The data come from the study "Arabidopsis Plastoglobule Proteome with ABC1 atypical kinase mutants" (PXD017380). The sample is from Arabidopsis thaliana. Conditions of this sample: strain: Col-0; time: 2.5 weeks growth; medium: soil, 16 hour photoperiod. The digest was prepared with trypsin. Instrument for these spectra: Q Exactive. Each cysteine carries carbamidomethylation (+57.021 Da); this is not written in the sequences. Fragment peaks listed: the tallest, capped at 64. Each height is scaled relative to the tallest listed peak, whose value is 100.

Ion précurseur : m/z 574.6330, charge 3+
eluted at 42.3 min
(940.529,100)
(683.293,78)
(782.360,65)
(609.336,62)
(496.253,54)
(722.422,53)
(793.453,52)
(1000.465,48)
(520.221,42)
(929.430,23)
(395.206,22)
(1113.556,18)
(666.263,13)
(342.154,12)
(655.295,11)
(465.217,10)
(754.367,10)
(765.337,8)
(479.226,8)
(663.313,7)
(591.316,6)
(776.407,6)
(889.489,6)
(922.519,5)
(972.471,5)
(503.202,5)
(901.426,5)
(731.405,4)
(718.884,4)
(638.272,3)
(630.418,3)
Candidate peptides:
1) HNGPNYVFALLTGYR (prob. 0.99)
Formula: C80H116N22O21
Precursor mass error: +5.0 ppm
Bonds covered: 8 of 14
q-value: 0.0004
Measured neutral mass: 1720.877 Da
Residues whose order the peaks leave open: H1-N5, G13-R15
Marked peaks: y3 at 395.206 | y4 at 496.253 | y5 at 609.336 | y6 at 722.422 | y7 at 793.453 | y8 at 940.529 | b5 at 520.221 | b6 at 683.293 | b6^2 at 342.154 | b7 at 782.360 | b8 at 929.430 | b8^2 at 465.217 | b9 at 1000.465 | b10 at 1113.556 | y4-NH3 at 479.226 | y8-H2O at 922.519 | b5-NH3 at 503.202 | b6-NH3 at 666.263 | b7-NH3 at 765.337 | a6 at 655.295 | a7 at 754.367 | a9 at 972.471